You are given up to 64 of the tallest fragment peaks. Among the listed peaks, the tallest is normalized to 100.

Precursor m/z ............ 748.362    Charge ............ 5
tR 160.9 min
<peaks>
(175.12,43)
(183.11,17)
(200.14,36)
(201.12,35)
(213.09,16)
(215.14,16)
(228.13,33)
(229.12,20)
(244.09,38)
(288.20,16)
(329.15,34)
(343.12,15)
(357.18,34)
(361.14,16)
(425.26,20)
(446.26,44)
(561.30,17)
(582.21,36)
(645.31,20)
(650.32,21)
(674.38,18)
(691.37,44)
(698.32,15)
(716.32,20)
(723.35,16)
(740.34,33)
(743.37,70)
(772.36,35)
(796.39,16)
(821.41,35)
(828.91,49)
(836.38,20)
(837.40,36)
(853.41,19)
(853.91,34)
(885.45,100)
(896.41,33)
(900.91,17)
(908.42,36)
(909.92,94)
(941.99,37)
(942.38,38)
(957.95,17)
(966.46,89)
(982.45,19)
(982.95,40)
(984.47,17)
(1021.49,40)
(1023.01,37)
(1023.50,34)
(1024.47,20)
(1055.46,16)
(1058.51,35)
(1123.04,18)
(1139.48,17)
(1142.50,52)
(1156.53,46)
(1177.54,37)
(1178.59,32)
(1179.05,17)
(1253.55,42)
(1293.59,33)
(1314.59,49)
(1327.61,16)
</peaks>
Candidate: IDQLEC(+57.02)DHQLIQEALIFDNKHTNYNMEHIR [high, 90%]
PTMs: carbamidomethylation on C6
Formula: C161H249N47O52S2
Bond coverage: 14 of 29
Protein match: Alpha-actinin-1 (Actn1, Q7TPR4)
Order not fixed by the main ion series: I1-D2, L4-Q9, L10-Q12, D18-K20, T22-E27
Assigned peaks:
- 909.92: y14^2
- 966.46: y15^2
- 1314.59: y10
- 175.12: y1
- 1023.01: y16^2
- 1177.54: y9
- 201.12: a2
- 1058.51: y17^2
- 357.18: b3
- 329.15: internal QEA
- 425.26: y3
- 229.12: b2
- 836.38: y13^2
- 1123.04: y18^2
- 1139.48: b9
- 957.95: y15-NH3^2
- 900.91: y14-H2O^2
- 288.20: y2

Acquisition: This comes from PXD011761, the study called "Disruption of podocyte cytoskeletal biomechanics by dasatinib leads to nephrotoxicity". The sample under study is from Mus musculus. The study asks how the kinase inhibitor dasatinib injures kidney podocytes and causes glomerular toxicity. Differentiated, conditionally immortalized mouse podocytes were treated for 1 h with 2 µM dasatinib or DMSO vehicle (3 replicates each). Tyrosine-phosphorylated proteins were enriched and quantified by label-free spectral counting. Experimental condition: strain: conditionally immortalized mouse podocyte line; material: differentiated podocytes (cultured cells); treatment: dasatinib; dose: 2 µM; time: 1 h treatment; extract: phosphotyrosine immunoprecipitation, in-gel trypsin digest. Enzyme used for proteolysis: trypsin. Acquisition was done on Q Exactive.